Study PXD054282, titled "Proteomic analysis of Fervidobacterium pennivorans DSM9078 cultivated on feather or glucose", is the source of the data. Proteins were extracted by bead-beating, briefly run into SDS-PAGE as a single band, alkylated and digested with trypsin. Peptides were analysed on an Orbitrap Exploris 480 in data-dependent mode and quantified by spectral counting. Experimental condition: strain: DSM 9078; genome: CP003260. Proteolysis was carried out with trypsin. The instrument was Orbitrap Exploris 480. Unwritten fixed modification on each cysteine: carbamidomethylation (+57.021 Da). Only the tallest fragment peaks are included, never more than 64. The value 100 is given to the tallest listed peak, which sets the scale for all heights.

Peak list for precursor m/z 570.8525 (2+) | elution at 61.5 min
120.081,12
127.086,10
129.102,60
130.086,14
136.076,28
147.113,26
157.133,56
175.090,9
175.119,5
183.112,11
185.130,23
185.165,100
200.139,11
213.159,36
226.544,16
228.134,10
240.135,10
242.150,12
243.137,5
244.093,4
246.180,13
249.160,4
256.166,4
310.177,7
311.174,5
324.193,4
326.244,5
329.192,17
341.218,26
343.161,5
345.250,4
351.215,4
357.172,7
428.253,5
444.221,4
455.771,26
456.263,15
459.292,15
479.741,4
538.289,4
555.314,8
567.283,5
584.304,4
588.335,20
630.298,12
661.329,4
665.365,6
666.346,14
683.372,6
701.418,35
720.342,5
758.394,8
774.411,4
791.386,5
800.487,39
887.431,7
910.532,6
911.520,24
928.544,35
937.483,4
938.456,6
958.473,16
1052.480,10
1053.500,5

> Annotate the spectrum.
129.102,y1-H2O
130.086,y1-NH3
147.113,y1
185.165,a2
200.139,QV-CO internal
213.159,b2
228.134,QV internal
242.150,IQ internal
244.093,EN internal
246.180,y2
324.193,b3-NH3
341.218,b3
343.161,ENV internal
345.250,y3
351.215,y6²⁺
455.771,y8-H2O²⁺
456.263,y8-NH3²⁺
459.292,y4
588.335,y5
701.418,y6
800.487,y7
910.532,y8-H2O
911.520,y8-NH3
928.544,y8

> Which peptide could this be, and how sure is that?
VIQVIENVVK, 99%